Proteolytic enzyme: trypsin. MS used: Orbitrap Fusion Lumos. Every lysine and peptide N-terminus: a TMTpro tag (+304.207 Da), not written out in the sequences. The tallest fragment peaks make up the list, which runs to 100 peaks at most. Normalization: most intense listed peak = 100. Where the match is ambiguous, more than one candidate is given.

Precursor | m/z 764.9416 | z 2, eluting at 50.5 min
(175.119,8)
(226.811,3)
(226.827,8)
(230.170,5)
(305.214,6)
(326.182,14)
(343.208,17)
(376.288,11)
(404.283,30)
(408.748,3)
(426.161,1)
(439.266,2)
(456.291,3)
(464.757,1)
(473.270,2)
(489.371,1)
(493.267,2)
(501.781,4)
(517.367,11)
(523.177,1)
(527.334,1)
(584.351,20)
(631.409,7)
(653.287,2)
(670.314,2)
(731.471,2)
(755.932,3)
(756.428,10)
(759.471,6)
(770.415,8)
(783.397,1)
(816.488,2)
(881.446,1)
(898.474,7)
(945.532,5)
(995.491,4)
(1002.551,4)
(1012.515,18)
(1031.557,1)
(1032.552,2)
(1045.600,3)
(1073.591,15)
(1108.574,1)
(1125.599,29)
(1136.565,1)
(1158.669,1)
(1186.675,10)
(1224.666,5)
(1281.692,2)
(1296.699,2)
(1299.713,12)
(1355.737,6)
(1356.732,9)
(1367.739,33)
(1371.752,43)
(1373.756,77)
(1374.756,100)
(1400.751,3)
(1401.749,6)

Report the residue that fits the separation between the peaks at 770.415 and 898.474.
Difference 128.059, in line with glutamine (Q) (residue mass 128.059).

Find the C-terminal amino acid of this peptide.
Arginine, i.e. R.

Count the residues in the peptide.
Its length is 12 residues.

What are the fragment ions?
175.119  y_1
343.208  y_3
456.291  y_4
527.334  y_5
584.351  y_6
770.415  y_8
898.474  y_9
1012.515  y_10
1125.599  y_11
404.283  b_1
517.367  b_2
631.409  b_3
759.471  b_4
816.488  b_5
945.532  b_6
1002.551  b_7
1073.591  b_8
1186.675  b_9
326.182  y_3-NH3
439.266  y_4-NH3
881.446  y_9-NH3
995.491  y_10-NH3
1108.574  y_11-NH3
376.288  a_1
489.371  a_2
731.471  a_4
1045.600  a_8
755.932  precursor-H2O++
756.428  precursor-NH3++
305.214  intact tag

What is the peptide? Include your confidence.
{"VINQGEGAIPAR": "99%"}

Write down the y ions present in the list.
y1, y3, y4, y5, y6, y8, y9, y10 and y11.

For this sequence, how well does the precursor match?
theoretical_mz=764.9420; error=-0.5 ppm.

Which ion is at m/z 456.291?
m/z 456.291 is labelled y_4, which refers to the last 4 residues (IPAR), charge 1+.

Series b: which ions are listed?
b1, b2, b3, b4, b5, b6, b7, b8 and b9.